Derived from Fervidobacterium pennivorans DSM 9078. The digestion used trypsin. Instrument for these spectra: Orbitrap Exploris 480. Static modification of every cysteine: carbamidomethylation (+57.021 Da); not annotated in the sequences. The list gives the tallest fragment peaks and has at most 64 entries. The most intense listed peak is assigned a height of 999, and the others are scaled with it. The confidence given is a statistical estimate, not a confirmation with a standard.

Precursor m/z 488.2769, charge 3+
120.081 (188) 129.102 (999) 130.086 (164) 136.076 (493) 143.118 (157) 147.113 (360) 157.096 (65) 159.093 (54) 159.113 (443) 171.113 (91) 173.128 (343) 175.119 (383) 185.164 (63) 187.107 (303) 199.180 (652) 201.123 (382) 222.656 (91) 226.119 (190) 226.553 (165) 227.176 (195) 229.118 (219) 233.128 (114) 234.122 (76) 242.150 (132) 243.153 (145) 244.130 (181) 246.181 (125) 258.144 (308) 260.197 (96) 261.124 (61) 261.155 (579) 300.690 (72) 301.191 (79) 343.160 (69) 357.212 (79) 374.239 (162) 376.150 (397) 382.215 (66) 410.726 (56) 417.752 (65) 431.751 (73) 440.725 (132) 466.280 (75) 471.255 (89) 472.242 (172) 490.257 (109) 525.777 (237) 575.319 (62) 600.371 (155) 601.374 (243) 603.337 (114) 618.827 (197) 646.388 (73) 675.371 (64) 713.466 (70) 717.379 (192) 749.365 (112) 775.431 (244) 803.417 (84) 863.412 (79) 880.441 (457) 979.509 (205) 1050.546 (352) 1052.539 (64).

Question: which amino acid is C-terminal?
Arginine, R.

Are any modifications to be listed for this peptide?
None.

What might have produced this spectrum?
ILSVAVYNHYKR
Probability correct: 0.99
Other contenders: n/a

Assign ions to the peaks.
| m/z | ion |
|---|---|
| 136.08 | immonium Y |
| 175.12 | y1 |
| 199.18 | a2 |
| 227.18 | b2 |
| 258.14 | int SVA |
| 357.21 | int SVAV |
| 440.73 | y6^2 |
| 466.28 | y3 |
| 490.26 | y7^2 |
| 525.78 | y8^2 |
| 603.34 | y4 |
| 618.83 | y10^2 |
| 675.37 | y11^2 |
| 717.38 | y5 |
| 863.41 | y6-17 |
| 880.44 | y6 |
| 979.51 | y7 |
| 1050.55 | y8 |

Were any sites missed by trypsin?
Uncut after K11; total 1.

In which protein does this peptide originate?
ATP-dependent Clp protease ATP-binding subunit ClpX (clpX, H9UCB7), residues 82 to 93.

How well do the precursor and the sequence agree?
The calculated m/z equals 488.2770; accordingly, the error equals -0.2 ppm.

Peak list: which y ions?
y1, y3, y4, y5, y6, y7, y8, y10 and y11.